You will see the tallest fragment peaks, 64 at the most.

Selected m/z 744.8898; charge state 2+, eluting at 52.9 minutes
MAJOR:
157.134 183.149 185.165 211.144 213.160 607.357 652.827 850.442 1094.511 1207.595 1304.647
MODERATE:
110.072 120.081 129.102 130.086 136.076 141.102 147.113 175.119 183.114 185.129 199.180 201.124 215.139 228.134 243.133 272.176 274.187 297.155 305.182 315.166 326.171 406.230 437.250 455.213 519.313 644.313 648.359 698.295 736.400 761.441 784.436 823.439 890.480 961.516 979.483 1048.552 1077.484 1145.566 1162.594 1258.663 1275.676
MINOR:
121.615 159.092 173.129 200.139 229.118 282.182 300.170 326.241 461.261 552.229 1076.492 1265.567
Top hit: AIPLDENEGVYIR, 99%
Modified residues: none | Calculated monoisotopic mass: 1487.7620 Da | Share of listed intensity explained: 43% | Backbone bonds with an ion: 8 of 12 | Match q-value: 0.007 | Order not shown by the fragments: A1-I2, G9-I12
Peak assignments: imm Y (136.08) | a2 (157.13) | y1 (175.12) | b2 (185.13) | b3 (282.18) | int. PLD (326.17) | int. PLDE (455.21) | y5 (607.36) | y11-NH3++ (644.31) | y11++ (652.83) | int. PLDENE (698.30) | y6 (736.40) | y7 (850.44) | y8 (979.48) | y9-H2O (1076.49) | y9-NH3 (1077.48) | y9 (1094.51) | y10 (1207.60) | y11 (1304.65)

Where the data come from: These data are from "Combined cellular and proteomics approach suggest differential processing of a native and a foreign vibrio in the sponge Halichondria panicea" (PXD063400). Sample details: organism: Halichondria panicea; material: dissociated sponge cells. Digestion: trypsin. Run on Q Exactive Plus, fragmented with HCD.